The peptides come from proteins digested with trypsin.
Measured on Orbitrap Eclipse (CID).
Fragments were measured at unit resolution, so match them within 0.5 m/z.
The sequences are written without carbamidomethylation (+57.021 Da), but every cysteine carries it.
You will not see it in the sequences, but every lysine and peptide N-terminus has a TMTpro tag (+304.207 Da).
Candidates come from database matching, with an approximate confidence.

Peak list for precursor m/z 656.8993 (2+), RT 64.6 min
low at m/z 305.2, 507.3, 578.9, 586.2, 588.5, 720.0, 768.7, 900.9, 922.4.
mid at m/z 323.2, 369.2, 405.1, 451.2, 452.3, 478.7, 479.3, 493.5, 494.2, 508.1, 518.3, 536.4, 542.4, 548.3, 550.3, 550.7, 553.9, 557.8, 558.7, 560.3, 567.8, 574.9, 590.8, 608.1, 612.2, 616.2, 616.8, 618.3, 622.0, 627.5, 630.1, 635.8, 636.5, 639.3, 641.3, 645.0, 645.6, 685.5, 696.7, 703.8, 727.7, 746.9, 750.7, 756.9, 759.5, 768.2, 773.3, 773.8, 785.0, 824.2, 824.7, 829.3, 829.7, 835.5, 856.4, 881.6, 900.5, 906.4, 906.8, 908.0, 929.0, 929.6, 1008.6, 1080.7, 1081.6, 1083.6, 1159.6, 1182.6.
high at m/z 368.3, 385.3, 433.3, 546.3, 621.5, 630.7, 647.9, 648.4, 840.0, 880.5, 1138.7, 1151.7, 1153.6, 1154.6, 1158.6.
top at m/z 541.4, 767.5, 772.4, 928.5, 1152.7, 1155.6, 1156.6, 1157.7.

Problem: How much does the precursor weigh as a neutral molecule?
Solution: With 1.00728 as the proton mass, (m/z − 1.00728) × 2 = 1311.784 Da.

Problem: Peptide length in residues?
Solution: Residue count: 9.

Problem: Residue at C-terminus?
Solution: The residue is arginine (R).

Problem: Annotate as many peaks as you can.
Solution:
ion	m/z
y3 +PLR	385.3
y5 +GV	541.4
y7 +PE	767.5
y8 +L	880.5
b1 +Q	433.3
b2 +L	546.3
b4 +PE	772.4
b6 +GV	928.5
b8 +PL	1138.7
y3-NH3	368.3
b7-NH3	1008.6
a2	518.3
a6	900.5
precursor-H2O++	647.9
y3-NH3 isotope	369.2
y5 isotope	542.4
b4 isotope	773.3
y8 isotope	881.6

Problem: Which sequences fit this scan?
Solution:
1. QLPEGVPLR (almost certain, 99%)

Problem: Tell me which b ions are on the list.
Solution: b1, b2, b4, b6 and b8.